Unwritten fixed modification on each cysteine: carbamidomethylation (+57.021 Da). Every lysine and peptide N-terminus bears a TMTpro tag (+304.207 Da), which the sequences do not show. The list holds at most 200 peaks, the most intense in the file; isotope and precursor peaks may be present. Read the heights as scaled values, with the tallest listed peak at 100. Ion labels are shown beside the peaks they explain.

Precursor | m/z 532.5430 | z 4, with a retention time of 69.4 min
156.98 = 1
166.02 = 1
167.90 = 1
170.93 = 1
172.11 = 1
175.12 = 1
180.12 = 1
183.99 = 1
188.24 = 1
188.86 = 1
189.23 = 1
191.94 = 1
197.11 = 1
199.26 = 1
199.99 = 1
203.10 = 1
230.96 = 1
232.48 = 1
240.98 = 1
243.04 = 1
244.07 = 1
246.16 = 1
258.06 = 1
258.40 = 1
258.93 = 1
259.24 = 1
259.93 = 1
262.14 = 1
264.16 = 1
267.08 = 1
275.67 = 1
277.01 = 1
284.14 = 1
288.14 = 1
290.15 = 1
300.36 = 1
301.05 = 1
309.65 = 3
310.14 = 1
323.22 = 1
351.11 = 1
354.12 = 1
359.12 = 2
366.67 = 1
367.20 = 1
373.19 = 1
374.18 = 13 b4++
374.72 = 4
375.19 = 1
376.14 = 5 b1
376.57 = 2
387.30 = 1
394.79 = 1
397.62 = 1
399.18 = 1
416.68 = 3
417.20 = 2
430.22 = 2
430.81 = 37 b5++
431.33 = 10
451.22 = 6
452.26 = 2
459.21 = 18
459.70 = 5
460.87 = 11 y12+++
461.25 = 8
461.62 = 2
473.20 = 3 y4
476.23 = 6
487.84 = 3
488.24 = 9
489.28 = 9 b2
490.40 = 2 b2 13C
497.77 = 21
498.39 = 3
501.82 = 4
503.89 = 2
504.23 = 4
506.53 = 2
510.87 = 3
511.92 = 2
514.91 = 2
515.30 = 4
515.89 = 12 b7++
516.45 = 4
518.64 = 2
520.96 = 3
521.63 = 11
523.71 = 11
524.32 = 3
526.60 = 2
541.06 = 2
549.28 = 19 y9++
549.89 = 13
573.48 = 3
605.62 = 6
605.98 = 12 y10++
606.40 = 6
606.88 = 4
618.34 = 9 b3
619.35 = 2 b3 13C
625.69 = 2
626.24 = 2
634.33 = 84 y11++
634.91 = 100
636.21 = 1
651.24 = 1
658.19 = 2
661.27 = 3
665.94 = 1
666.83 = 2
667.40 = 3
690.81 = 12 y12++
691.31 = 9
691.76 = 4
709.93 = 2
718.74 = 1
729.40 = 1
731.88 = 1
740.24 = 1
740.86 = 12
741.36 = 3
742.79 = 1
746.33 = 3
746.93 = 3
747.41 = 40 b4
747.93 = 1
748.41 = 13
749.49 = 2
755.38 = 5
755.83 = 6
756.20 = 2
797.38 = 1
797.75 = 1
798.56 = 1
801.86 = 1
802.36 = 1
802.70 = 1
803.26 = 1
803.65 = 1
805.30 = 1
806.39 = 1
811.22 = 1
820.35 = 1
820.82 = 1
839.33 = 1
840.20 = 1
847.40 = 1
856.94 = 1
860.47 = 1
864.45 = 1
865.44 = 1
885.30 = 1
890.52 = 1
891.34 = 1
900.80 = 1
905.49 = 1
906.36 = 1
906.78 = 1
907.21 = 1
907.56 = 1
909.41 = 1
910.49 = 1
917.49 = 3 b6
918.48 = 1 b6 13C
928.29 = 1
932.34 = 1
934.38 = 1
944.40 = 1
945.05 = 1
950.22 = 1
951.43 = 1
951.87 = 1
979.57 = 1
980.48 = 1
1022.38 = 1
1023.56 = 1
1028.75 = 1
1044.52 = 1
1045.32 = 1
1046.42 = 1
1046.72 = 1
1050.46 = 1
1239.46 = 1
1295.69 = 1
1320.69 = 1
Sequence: AIEEIGLYHPVQNPSR, 0.99
PTMs: only the fixed ones
Calculated mass: 2126.1445 Da
Error: -0.8 ppm
Intensity explained: 39%
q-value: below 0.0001
Protein's organism: Streptomyces formicae
Order taken from the database: Y8-Q12, N13-R16

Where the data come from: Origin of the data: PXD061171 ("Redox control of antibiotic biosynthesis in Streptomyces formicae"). The analysed material came from Streptomyces formicae. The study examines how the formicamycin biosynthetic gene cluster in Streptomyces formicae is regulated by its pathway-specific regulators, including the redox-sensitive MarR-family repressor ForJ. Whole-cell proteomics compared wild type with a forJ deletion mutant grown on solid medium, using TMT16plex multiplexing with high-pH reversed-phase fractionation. The sample: material: whole-cell biomass; medium: SFM agar; time: 5 days growth. Digestion protease: trypsin. Fragmentation was carried out by CID, with Orbitrap Eclipse as the instrument. Fragment m/z values are accurate only to about 0.5.